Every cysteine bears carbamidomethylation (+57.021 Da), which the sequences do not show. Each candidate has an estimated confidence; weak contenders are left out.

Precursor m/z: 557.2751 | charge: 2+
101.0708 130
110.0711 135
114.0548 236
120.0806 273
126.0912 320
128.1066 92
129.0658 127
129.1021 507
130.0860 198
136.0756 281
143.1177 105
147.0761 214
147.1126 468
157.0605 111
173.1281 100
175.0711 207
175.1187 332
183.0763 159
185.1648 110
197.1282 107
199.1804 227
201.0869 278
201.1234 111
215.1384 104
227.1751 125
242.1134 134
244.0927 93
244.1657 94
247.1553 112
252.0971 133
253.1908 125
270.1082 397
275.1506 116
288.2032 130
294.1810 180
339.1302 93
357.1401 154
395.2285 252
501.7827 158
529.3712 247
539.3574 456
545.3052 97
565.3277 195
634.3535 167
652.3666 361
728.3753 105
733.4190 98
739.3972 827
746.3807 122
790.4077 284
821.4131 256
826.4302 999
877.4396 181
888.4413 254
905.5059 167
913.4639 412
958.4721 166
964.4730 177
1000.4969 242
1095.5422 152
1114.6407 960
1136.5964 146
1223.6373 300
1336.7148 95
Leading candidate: [Acetyl]-ASSSSSGLTFK
Estimated probability: 99%
Modifications: acetylation on the N-terminus
Molecular formula: C47H76N12O19
Calculated monoisotopic mass: 1112.5350 Da
Precursor error: +0.6 ppm
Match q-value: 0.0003
Measured neutral mass: 1112.536 Da
Order not fixed by the main ion series: S6-L8
Peak identities: 147.1126 -> y1 +K, 294.1810 -> y2 +F, 395.2285 -> y3 +T, 652.3666 -> y6 +SGL, 739.3972 -> y7 +S, 826.4302 -> y8 +S, 913.4639 -> y9 +S, 1000.4969 -> y10 +S, 114.0548 -> b1 +[Acetyl]-A, 201.0869 -> b2 +S, 129.1021 -> y1-H2O, 130.0860 -> y1-NH3, 634.3535 -> y6-H2O, 183.0763 -> b2-H2O, 270.1082 -> b3-H2O, 357.1401 -> b4-H2O, 120.0806 -> imm. F

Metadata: The sample under study is from Nicotiana benthamiana. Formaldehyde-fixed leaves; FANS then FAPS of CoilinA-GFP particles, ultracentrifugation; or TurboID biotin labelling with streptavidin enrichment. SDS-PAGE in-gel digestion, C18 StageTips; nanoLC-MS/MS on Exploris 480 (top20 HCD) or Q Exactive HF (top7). Conditions of this sample: material: leaf nuclear fractions and isolated Cajal bodies; extract: fluorescence-activated sorted nuclei and particles, crosslink reversed; method: label-free, Orbitrap Exploris 480, top20 HCD; pooled peak list. Cleavage enzyme: trypsin. Where isotope peaks gave a fragment's charge, it was converted to its singly charged m/z.